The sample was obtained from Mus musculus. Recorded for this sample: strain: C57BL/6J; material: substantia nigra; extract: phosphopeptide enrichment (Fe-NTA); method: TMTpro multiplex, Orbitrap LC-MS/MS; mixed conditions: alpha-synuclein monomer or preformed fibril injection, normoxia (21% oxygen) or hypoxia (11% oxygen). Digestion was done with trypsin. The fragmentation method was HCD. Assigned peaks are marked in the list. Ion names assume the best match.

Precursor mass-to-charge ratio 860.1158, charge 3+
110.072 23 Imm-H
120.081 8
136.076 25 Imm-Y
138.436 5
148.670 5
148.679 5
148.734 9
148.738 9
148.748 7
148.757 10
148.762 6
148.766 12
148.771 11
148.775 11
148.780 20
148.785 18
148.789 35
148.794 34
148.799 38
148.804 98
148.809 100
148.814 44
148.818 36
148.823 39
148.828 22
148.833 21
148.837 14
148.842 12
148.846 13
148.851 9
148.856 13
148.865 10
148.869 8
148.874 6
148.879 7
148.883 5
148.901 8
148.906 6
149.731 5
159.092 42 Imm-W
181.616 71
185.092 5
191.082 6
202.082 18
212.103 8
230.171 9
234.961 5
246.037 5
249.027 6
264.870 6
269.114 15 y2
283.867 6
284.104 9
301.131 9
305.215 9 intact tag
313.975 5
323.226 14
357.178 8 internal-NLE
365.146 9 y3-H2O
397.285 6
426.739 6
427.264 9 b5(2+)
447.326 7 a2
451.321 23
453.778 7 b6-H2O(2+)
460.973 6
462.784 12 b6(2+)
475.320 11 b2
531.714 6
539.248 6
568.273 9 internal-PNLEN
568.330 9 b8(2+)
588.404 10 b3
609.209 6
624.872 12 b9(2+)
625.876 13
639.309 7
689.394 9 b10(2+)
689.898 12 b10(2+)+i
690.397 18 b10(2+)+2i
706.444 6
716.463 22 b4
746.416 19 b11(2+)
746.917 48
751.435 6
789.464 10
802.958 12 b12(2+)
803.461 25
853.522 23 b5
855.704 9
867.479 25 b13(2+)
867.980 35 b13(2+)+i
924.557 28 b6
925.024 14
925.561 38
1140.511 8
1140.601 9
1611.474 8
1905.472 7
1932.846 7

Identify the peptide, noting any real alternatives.
1. (tmtpro)-GIIQHAPNLENIELYWNSY [99%]